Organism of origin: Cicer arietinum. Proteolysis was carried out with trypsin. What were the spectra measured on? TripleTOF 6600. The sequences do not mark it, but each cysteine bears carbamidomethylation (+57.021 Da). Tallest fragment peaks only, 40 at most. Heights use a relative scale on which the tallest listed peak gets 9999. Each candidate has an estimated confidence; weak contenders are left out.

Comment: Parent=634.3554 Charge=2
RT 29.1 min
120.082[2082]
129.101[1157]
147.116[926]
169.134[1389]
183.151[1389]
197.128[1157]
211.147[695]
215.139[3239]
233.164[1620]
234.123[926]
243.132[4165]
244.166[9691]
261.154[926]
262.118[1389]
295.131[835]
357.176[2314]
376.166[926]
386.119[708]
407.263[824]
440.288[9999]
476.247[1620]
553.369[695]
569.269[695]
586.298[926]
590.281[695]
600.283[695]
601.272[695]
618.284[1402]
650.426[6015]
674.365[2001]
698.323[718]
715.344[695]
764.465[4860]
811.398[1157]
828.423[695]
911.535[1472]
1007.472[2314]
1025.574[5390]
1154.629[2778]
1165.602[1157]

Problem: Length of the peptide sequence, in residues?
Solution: The peptide is 11 residues long.

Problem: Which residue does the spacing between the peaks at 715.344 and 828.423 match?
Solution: Gap: 113.079 | Match: leucine or isoleucine (L/I) | Residue mass: 113.084

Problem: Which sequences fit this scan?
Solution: IENFNPIPVPK (secure, 99%)

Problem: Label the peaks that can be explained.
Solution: 440.29 is y(4), 244.17 is y(2), 650.43 is y(6), 1025.57 is y(9), 764.47 is y(7), 243.13 is b(2), 215.14 is a(2), 1154.63 is y(10), 357.18 is b(3), 120.08 is Imm-F, 911.54 is y(8), 618.28 is b(5), 169.13 is internal-PV-CO, 262.12 is internal-NF, 129.10 is y(1)-H2O, 197.13 is internal-PV, 811.40 is b(7)-NH3, 234.12 is internal-NF-CO, 407.26 is internal-PIPV, 698.32 is b(6)-NH3, 553.37 is y(5), 600.28 is b(5)-H2O, 601.27 is b(5)-NH3, 715.34 is b(6), 828.42 is b(7)